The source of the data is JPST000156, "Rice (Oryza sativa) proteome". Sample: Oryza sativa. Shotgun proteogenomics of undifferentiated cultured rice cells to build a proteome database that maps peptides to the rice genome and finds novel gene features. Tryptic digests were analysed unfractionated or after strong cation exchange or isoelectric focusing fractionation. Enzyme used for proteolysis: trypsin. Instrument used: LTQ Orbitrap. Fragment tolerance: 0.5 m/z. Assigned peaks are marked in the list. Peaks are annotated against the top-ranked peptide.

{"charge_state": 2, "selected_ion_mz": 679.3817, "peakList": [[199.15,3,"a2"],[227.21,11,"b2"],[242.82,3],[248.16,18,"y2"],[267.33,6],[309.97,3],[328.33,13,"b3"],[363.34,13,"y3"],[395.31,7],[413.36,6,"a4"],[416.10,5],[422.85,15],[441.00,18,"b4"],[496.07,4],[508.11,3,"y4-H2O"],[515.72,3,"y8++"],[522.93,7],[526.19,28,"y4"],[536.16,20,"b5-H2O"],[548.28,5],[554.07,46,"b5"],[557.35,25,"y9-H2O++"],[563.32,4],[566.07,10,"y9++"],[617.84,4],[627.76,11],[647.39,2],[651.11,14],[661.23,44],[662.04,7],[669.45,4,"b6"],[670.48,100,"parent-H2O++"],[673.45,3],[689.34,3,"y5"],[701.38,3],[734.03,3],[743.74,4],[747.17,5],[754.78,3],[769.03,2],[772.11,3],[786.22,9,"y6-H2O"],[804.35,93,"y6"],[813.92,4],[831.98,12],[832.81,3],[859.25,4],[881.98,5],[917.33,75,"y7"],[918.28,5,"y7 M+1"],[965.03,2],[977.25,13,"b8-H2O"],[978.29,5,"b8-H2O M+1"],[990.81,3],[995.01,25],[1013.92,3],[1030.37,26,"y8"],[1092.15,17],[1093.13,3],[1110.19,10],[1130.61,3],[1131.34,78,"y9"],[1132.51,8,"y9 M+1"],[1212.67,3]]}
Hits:
* LLTLLDYYDTK | almost certain
Modified residues: none; Elemental formula: C64H100N12O20; Theoretical neutral mass: 1356.7177 Da; Intensity explained: 70%; Order taken from the database: T10-K11